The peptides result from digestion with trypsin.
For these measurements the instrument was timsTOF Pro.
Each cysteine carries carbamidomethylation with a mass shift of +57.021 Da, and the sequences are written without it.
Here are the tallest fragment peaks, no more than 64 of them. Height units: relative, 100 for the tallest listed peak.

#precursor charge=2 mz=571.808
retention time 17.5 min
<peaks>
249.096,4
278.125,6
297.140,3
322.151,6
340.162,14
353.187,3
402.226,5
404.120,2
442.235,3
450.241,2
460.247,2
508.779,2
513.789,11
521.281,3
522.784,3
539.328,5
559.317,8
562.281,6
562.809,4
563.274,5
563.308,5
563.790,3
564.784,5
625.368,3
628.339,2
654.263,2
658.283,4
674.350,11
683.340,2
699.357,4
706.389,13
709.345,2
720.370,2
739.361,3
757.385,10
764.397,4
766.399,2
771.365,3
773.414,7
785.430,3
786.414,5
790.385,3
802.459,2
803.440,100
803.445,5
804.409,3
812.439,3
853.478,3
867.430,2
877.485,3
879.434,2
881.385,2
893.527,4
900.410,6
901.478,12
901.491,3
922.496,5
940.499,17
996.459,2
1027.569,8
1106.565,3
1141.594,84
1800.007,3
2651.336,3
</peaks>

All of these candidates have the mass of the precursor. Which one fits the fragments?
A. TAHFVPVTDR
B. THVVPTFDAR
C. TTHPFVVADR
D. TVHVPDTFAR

Final answer: C, TTHPFVVADR. Per candidate, the matched b and y ions number 1 for A, 1 for B, 9 for C and 1 for D.

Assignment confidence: probable
Peak labels:
460.247 y4
559.317 y5 +V
706.389 y6 +F
803.440 y7 +P
402.226 y7²⁺
940.499 y8 +H
521.281 y9²⁺ +T
340.162 b3 +TTH
683.340 b6 +PFV
442.235 y4-H2O
785.430 y7-H2O
786.414 y7-NH3
922.496 y8-H2O
322.151 b3-H2O
764.397 b7-H2O